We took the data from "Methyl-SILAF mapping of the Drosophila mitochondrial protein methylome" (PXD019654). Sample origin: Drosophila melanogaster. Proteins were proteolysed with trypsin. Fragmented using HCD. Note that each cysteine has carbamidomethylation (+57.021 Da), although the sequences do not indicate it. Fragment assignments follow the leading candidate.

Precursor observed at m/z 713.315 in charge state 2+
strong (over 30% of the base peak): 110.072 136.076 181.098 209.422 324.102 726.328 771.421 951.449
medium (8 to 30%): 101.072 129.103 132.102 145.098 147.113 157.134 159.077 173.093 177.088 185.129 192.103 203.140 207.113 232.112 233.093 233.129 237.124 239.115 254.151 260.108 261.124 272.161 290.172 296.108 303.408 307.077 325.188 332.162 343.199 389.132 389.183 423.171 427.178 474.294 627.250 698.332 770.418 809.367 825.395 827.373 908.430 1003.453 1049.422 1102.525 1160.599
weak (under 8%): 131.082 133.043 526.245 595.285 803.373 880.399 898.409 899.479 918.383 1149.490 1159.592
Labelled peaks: y2+ (177.088), y8+ (803.373), y10+ (1003.453), y11+ (1102.525), b2+ (324.102), b3+ (423.171), b8+ (918.383), b9+ (1049.422), y2-H2O+ (159.077), a2+ (296.108), internal VTA-H2O (254.151), internal VTA (272.161), internal GTHM (427.178), Imm-H (110.072), Imm-C(cam) (133.043), Imm-Y (136.076)
Sequence: YCVAEGTHMVTAS
Probability: 99%
Residues the ladder does not order: Y1-C2, A4-E5, G6-H8, V10-T11, A12-S13